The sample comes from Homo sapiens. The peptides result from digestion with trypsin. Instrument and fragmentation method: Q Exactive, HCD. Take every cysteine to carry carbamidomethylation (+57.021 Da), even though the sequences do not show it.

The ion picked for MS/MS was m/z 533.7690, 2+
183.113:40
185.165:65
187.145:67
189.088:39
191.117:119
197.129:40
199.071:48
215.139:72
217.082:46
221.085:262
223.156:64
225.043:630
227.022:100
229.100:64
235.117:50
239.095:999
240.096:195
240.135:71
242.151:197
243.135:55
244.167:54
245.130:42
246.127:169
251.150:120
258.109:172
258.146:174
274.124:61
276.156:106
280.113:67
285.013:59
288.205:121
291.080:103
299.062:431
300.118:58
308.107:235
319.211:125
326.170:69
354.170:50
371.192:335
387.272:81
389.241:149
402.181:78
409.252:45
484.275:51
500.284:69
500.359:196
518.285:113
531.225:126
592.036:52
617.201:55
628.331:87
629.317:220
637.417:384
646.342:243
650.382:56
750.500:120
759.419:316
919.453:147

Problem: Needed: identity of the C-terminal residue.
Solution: K, that is, lysine.

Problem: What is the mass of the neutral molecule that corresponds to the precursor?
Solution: A neutral mass of 1065.523 Da follows from (m/z − 1.00728) × 2.

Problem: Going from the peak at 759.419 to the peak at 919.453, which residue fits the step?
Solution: The separation is 160.034, consistent with cysteine (C) with carbamidomethylation at residue mass 160.031.

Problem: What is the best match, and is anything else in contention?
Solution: FCIQEIEK
Probability correct: 99%

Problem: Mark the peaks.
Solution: {"int. IQE": 371.192, "y6": 759.419, "y5": 646.342, "b2": 308.107, "y5-17": 629.317, "y2-18": 258.146, "y3": 389.241, "y7": 919.453, "int. CIQE": 531.225, "y4": 518.285, "y2": 276.156, "y5-18": 628.331, "int. CIQ": 402.181, "a2": 280.113, "int. IQEI": 484.275}

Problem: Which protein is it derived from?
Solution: RRP12-like protein (RRP12, Q5JTH9), residues 287 to 294.

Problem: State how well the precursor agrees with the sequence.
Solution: Computed m/z 533.7655, giving +6.5 ppm error.